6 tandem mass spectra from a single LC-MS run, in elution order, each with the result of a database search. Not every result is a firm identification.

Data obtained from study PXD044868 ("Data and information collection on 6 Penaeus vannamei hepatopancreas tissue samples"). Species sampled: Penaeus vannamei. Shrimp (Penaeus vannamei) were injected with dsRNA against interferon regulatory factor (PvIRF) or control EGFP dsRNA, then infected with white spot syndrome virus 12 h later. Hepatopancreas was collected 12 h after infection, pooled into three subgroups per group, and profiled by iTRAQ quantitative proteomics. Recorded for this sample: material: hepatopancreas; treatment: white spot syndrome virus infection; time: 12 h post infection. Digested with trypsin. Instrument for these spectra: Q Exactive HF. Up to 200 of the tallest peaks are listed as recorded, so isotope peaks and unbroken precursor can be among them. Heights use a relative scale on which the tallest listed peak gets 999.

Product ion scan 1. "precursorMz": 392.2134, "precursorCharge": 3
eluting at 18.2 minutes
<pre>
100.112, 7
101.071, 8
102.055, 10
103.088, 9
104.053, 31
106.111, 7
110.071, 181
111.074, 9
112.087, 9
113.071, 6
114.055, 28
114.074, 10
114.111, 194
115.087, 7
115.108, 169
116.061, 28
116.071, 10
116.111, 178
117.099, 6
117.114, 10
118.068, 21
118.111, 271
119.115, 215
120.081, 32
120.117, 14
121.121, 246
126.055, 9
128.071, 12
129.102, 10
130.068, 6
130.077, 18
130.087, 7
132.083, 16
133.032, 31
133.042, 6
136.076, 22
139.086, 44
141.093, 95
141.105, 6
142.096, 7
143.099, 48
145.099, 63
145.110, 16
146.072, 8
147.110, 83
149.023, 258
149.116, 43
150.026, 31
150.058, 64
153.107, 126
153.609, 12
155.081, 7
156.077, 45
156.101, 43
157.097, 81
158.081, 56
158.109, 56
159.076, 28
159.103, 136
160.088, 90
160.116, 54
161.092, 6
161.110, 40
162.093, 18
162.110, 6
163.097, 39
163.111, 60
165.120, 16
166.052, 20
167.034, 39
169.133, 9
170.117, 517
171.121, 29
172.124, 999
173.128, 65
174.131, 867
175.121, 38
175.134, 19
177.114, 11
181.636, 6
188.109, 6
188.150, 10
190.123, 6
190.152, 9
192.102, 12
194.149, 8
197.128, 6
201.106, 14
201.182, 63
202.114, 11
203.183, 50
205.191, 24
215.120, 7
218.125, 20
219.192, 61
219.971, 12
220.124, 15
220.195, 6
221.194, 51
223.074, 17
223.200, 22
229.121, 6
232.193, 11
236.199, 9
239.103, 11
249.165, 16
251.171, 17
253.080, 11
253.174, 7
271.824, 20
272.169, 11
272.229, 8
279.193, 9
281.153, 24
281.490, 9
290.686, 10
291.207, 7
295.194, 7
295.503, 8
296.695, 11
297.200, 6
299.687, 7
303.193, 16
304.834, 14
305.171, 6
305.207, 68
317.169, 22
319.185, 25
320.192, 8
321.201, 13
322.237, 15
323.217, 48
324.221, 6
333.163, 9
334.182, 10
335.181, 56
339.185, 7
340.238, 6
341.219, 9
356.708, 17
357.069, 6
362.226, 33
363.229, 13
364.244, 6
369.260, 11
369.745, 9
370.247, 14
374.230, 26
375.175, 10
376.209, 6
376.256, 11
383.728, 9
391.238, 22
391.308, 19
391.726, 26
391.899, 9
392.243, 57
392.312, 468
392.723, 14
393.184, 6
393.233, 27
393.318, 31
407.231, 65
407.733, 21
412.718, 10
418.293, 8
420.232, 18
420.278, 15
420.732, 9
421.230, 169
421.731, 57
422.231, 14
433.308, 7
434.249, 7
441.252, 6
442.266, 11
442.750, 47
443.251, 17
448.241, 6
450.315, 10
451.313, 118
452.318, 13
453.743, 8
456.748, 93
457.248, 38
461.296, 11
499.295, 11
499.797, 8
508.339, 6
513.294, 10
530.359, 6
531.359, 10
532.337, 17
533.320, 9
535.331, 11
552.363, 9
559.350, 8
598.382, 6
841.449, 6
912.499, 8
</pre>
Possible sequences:
1) [+304.2054]-HRNEALM | 60%
Neutral mass: 1173.618 Da
Labelled peaks: tag reporter = 118.11, tag reporter = 121.12, tag reporter = 119.12, tag reporter = 114.11, imm(H) = 110.07, tag reporter = 116.11, tag reporter = 115.11, b4²⁺ = 421.23, b5²⁺ = 456.75, y1 = 150.06, b4²⁺+i = 421.73, b5²⁺+i = 457.25, imm(M) = 104.05, b3²⁺ = 356.71, tag reporter = 120.12, b4²⁺+2i = 422.23, b1 = 442.27, b4-NH3²⁺ = 412.72, y3 = 334.18, b6²⁺ = 513.29, b2-H2O²⁺ = 290.69, tag reporter = 117.11, imm(E) = 102.06, imm(H)+i = 111.07, imm(R-NH3) = 112.09, b5 = 912.50, b2²⁺ = 299.69, b5-NH3²⁺ = 448.24, b4 = 841.45

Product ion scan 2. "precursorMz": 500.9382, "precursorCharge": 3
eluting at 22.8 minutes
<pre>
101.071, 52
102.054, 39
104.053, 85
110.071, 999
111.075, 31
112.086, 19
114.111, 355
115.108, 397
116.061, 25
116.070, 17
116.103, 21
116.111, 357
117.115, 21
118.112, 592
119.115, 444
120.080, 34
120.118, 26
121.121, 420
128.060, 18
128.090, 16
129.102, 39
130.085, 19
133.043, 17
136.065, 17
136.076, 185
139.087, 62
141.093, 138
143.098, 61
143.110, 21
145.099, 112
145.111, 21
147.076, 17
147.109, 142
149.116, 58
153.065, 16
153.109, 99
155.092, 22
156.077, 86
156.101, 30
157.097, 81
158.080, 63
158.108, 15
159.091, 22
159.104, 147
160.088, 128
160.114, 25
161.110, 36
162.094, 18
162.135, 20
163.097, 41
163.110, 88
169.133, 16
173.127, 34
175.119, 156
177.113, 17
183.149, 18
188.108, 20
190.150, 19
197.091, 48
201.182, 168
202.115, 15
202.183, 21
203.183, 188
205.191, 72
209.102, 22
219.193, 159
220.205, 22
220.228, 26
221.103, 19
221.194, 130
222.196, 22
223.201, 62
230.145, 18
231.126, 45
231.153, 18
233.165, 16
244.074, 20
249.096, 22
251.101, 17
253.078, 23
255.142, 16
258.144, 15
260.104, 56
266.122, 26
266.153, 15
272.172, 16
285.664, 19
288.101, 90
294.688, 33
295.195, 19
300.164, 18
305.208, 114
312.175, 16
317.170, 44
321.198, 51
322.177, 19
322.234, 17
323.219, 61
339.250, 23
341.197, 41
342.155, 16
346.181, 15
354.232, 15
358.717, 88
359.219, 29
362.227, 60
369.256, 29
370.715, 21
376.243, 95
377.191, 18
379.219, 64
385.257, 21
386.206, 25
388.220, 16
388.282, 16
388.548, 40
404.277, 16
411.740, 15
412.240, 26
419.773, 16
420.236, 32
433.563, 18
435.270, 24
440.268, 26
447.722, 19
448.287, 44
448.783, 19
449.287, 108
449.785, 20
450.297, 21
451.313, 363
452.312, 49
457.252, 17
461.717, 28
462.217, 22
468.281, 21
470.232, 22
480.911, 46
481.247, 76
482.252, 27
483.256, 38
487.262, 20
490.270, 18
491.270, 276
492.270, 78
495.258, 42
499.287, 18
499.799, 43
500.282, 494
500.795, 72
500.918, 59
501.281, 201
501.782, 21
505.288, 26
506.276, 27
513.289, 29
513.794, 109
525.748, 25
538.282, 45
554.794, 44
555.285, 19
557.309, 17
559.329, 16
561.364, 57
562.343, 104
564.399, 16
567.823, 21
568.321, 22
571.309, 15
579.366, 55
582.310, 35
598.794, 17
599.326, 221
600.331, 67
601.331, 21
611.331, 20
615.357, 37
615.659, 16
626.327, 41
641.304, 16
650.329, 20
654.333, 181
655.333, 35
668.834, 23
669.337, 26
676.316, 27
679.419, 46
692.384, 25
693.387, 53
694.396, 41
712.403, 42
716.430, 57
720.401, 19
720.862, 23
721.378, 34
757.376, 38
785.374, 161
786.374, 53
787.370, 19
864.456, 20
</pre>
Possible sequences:
1) [+304.2054]-ADYMHQK[+304.2054] | 98%
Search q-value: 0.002; Neutral mass: 1499.793 Da
Labelled peaks: imm(H) = 110.07, tag reporter = 118.11, tag reporter = 119.12, tag reporter = 121.12, tag reporter = 115.11, y1 = 451.31, tag reporter = 116.11, tag reporter = 114.11, b2 = 491.27, imm(Y) = 136.08, b3 = 654.33, b4 = 785.37, tag ion = 305.21, y2-NH3 = 562.34, b1 = 376.24, y3²⁺ = 358.72, imm(M) = 104.05, b2+i = 492.27, y3 = 716.43, y2-H2O = 561.36, y2 = 579.37, b4+i = 786.37, imm(Q) = 101.07, precursor-NH3³⁺ = 495.26, a3 = 626.33, a4 = 757.38, b3+i = 655.33, imm(H)+i = 111.08, y3²⁺+i = 359.22, b5²⁺ = 461.72, tag reporter = 120.12, b6²⁺ = 525.75, b5²⁺+i = 462.22, tag reporter = 116.10, tag reporter = 117.12, b4+2i = 787.37

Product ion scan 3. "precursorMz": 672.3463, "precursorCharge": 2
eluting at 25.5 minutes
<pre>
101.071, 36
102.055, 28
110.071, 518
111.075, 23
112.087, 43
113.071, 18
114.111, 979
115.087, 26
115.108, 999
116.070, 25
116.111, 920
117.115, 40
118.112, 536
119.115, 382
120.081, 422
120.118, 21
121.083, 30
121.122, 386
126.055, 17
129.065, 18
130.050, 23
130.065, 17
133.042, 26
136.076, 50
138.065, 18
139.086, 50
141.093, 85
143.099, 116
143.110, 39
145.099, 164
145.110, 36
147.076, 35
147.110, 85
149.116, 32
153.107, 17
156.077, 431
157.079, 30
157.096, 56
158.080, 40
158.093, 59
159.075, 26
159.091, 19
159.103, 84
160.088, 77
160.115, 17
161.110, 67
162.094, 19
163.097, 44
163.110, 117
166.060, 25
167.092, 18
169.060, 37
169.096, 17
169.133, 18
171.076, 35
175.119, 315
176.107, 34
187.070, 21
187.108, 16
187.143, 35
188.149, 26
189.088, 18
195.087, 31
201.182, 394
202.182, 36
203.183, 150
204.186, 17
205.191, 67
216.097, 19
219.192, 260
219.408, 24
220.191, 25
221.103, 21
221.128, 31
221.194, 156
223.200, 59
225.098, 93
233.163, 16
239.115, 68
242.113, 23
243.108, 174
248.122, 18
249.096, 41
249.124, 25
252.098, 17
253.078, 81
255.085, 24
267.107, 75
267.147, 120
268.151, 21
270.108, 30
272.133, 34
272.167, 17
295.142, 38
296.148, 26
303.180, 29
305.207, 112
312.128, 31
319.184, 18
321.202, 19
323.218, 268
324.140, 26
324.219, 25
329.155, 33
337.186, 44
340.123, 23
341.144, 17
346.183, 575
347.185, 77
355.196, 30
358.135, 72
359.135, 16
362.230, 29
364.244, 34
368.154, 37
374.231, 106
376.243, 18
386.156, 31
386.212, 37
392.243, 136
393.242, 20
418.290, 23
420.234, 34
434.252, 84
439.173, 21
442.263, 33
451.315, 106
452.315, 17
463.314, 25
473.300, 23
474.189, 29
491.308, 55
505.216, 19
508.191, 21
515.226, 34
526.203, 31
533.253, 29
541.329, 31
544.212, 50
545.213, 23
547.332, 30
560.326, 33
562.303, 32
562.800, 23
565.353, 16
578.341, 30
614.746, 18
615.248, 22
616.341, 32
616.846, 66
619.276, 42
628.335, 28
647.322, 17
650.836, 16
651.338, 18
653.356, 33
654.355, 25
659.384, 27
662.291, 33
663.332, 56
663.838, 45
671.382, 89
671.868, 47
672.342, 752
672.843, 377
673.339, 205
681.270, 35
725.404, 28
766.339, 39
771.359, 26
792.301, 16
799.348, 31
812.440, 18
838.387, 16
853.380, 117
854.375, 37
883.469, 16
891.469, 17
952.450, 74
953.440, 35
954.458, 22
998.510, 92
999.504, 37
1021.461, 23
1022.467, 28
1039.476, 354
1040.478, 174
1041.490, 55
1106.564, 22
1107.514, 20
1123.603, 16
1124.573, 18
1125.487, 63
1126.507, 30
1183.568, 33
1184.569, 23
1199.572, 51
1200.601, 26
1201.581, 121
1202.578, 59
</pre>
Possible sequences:
1) [+304.2054]-SVSFSADGNR | 99%
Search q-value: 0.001; Neutral mass: 1342.678 Da
Labelled peaks: tag reporter = 115.11, tag reporter = 114.11, tag reporter = 116.11, precursor²⁺ = 672.34, y3 = 346.18, tag reporter = 118.11, tag reporter = 121.12, tag reporter = 119.12, precursor²⁺+i = 672.84, y1 = 175.12, precursor²⁺+2i = 673.34, b1 = 392.24, y8 = 853.38, b7 = 998.51, y3+i = 347.19, y9 = 952.45, int. ADGN = 358.14, y1-NH3 = 158.09, precursor-H2O²⁺ = 663.33, b2 = 491.31, precursor-H2O²⁺+i = 663.84, imm(R-NH3) = 112.09, y6 = 619.28, tag reporter = 117.12, y7 = 766.34, y8+i = 854.38, y5-NH3 = 515.23, y2-NH3 = 272.13, a1 = 364.24, y3-NH3 = 329.16, b3-H2O = 560.33, b3 = 578.34, b4 = 725.40, a2 = 463.31, b2-H2O = 473.30, tag reporter = 120.12, b1+i = 393.24, b5 = 812.44, b6 = 883.47, int. ADGN+i = 359.14

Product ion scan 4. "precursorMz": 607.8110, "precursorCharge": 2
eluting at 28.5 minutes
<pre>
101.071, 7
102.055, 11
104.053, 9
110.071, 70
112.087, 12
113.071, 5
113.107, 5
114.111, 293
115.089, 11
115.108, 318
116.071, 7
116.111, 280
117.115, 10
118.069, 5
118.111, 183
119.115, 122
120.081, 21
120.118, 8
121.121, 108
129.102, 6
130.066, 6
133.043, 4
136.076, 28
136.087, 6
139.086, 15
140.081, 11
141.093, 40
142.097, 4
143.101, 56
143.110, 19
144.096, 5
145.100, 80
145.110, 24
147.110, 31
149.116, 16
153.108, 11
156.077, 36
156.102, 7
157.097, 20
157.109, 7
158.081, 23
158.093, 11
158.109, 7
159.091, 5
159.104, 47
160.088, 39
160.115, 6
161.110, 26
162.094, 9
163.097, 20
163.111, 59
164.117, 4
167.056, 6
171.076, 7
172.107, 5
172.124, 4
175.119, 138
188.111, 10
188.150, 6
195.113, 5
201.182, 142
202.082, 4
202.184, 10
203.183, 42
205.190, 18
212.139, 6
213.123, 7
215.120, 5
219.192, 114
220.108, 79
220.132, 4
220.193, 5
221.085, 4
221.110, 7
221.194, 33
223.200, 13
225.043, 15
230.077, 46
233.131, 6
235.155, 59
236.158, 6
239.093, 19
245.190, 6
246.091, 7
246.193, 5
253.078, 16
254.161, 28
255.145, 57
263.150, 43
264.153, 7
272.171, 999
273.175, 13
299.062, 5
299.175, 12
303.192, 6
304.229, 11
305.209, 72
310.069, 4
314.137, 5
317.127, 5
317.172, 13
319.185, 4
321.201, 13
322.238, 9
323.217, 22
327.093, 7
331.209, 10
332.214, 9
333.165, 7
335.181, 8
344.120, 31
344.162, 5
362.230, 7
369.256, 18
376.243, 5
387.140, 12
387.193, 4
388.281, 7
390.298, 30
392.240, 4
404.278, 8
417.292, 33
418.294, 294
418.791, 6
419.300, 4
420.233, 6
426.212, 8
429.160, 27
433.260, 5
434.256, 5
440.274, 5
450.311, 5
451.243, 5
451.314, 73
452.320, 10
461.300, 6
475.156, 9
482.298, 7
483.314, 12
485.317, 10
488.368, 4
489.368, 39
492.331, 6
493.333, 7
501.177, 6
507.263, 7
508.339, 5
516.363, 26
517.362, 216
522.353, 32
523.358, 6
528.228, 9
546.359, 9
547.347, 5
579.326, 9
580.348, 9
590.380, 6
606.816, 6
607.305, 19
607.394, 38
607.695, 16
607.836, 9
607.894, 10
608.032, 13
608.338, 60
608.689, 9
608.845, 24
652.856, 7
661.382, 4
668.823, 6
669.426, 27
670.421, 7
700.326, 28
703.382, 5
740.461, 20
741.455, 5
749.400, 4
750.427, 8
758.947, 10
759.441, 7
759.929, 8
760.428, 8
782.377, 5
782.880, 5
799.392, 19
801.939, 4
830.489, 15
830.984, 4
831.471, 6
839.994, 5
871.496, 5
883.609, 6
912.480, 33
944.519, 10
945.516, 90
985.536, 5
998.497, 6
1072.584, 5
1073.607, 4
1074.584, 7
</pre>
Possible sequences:
1) NDNMAFAK[+304.2054] | 85%
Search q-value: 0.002; Neutral mass: 1213.607 Da
Labelled peaks: tag reporter = 115.11, tag reporter = 114.11, tag reporter = 116.11, tag reporter = 118.11, tag reporter = 119.12, tag reporter = 121.12, y1 = 451.31, b2 = 230.08, y2 = 522.35, b3 = 344.12, y3 = 669.43, y4 = 740.46, y1+i = 452.32, tag reporter = 117.12, b4 = 475.16, imm(M) = 104.05, tag reporter = 120.12, b3-NH3 = 327.09, y2+i = 523.36, y6 = 985.54, tag reporter = 113.11, y5 = 871.50, a2 = 202.08

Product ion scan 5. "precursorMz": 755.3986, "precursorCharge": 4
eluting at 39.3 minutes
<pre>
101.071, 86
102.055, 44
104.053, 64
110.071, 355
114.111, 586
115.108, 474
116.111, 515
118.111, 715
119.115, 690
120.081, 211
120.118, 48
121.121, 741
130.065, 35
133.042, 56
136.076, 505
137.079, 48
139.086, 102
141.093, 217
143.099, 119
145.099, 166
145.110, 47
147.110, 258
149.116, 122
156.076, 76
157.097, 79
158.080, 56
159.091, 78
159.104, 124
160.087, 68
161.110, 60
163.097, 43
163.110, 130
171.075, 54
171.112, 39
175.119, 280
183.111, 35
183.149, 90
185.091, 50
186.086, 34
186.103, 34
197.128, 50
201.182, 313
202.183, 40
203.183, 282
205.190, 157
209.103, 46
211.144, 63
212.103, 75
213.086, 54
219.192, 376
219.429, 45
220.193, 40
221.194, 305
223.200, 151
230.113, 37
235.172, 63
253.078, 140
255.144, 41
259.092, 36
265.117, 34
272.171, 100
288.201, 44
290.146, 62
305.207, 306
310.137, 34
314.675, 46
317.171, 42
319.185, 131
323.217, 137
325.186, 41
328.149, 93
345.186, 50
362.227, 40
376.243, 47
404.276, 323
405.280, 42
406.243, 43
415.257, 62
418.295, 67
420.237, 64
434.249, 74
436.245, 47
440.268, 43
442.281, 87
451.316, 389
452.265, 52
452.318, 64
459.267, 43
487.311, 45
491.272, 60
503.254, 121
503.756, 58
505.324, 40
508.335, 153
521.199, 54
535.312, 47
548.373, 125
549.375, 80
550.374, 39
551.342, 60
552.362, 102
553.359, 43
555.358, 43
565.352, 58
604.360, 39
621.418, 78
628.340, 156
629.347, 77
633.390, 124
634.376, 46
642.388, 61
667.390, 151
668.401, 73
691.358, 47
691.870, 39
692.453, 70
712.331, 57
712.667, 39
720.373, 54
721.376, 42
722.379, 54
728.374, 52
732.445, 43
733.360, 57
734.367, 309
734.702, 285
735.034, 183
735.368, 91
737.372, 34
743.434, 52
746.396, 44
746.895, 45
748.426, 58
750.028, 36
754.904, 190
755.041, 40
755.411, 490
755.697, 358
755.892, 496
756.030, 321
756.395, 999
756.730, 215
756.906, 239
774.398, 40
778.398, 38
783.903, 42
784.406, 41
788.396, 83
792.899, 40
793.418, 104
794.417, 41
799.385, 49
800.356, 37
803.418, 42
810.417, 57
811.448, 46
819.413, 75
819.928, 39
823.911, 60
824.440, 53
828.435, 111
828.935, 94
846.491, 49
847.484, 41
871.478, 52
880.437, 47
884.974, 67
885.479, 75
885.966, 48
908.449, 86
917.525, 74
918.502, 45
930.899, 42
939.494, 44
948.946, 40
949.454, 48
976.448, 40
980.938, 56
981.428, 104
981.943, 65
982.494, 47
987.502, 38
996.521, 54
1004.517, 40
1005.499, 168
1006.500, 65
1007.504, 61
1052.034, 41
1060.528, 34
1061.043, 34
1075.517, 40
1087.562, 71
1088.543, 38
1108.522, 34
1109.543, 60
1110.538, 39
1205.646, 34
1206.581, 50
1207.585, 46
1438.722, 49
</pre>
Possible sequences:
1) [+304.2054]-ADQK[+304.2054]DTDTTALYTDQTSLGLPR | 90%
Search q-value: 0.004; Neutral mass: 3017.565 Da
Labelled peaks: tag reporter = 121.12, tag reporter = 118.11, tag reporter = 119.12, tag reporter = 114.11, tag reporter = 116.11, imm(Y) = 136.08, tag reporter = 115.11, y1 = 175.12, b10²⁺ = 828.44, y2 = 272.17, b10²⁺+i = 828.94, y4 = 442.28, imm(Q) = 101.07, b11²⁺+i = 885.48, b10-H2O²⁺ = 819.41, y10 = 1087.56, b11²⁺ = 884.97, y6 = 642.39, b2 = 491.27, y15-NH3²⁺ = 810.42, y7 = 743.43, y8 = 871.48, imm(Y)+i = 137.08, tag reporter = 120.12, b1 = 376.24, y8²⁺ = 436.25, y5 = 555.36, b9-H2O²⁺ = 783.90, b9-H2O²⁺+i = 784.41, y2-NH3 = 255.14, b9²⁺ = 792.90, b10-NH3²⁺ = 819.93, b7²⁺ = 691.87

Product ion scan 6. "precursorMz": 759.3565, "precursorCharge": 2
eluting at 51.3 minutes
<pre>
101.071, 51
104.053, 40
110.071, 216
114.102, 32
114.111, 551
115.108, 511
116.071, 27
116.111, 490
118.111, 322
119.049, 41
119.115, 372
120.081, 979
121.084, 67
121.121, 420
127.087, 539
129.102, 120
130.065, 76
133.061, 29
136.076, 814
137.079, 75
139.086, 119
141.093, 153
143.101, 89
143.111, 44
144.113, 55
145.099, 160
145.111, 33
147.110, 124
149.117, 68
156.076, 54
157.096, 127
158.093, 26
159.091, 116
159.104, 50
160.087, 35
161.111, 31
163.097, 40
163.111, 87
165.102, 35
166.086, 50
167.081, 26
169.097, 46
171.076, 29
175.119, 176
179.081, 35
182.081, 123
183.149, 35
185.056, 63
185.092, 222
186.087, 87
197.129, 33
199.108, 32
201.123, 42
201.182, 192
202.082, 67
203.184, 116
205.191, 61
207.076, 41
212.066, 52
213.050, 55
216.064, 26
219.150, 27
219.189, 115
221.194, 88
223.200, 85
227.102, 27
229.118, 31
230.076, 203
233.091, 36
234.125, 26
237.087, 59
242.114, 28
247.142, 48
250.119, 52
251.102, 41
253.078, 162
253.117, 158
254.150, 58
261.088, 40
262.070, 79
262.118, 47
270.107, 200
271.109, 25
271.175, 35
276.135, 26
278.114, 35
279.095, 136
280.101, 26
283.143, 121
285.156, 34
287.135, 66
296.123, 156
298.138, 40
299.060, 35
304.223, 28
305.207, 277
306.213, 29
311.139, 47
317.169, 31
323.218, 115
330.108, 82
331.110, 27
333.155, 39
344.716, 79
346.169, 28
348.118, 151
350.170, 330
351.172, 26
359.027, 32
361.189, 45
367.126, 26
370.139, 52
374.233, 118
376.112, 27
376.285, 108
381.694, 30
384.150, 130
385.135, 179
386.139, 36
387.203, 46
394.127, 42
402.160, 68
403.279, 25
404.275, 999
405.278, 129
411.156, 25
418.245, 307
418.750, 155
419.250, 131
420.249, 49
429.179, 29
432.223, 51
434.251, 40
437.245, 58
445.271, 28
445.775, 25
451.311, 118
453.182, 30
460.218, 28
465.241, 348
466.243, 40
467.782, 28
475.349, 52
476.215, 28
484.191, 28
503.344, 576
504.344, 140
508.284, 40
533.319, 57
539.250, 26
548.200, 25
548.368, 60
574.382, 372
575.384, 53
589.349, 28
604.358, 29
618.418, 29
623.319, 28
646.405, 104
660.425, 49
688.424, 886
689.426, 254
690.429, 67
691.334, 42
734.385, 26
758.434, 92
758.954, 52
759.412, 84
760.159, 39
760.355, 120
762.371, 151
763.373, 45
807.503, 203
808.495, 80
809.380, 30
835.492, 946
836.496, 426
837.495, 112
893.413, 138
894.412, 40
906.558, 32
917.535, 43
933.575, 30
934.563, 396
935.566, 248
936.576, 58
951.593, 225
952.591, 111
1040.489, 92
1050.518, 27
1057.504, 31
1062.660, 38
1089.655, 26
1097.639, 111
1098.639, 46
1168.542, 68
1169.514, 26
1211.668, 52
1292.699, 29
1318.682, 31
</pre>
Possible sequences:
1) [+304.2054]-C[+57.0215]PEAMFQPSF | 90%
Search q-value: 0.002; Neutral mass: 1516.698 Da
Labelled peaks: tag reporter = 114.11, tag reporter = 115.11, tag reporter = 116.11, tag reporter = 121.12, tag reporter = 119.12, b1 = 465.24, y3 = 350.17, tag reporter = 118.11, y2 = 253.12, b4 = 762.37, b5 = 893.41, b6 = 1040.49, b7 = 1168.54, a1 = 437.25, imm(Q) = 101.07, y1 = 166.09, b4+i = 763.37, b3 = 691.33, b1+i = 466.24, b5+i = 894.41, imm(M) = 104.05, tag reporter = 114.10, y4-H2O = 460.22, y3+i = 351.17